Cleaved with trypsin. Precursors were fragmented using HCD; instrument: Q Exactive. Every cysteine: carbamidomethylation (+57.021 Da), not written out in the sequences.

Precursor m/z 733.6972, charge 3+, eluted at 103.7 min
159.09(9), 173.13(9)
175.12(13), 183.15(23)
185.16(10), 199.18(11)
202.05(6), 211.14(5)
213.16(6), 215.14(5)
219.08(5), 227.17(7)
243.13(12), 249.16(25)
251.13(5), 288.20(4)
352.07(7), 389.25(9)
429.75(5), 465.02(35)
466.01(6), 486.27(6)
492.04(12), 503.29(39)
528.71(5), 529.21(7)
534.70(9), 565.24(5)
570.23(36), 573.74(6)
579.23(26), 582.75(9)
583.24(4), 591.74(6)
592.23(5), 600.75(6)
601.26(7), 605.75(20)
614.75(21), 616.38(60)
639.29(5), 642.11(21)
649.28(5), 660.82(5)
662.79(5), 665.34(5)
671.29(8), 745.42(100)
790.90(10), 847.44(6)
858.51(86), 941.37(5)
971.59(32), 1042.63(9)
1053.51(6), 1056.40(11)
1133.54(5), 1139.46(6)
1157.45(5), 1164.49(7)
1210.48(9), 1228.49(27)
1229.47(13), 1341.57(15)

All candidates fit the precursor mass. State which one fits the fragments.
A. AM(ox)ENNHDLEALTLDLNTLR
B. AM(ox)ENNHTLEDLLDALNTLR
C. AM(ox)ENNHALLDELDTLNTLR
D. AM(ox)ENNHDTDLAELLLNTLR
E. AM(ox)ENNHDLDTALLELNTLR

E, i.e. AM(ox)ENNHDLDTALLELNTLR. The b and y ions that match come to 7 for A, 6 for B, 6 for C, 12 for D and 20 for E.

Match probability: 99%
Fragment ions: [(175.12, "y1"), (199.18, "int. LL-CO"), (215.14, "int. TL"), (219.08, "b2"), (227.17, "int. LL"), (243.13, "int. LE"), (288.20, "y2"), (389.25, "y3"), (429.75, "y7²⁺"), (486.27, "y4-NH3"), (503.29, "y4"), (528.71, "b9²⁺"), (529.21, "b9²⁺ iso1"), (570.23, "b10-H2O²⁺"), (579.23, "b10²⁺"), (605.75, "b11-H2O²⁺"), (614.75, "b11²⁺"), (616.38, "y5"), (671.29, "b12²⁺"), (745.42, "y6"), (858.51, "y7"), (941.37, "b8"), (971.59, "y8"), (1042.63, "y9"), (1056.40, "b9"), (1139.46, "b10-H2O"), (1157.45, "b10"), (1164.49, "b11-CH4SO"), (1210.48, "b11-H2O"), (1228.49, "b11"), (1341.57, "b12")]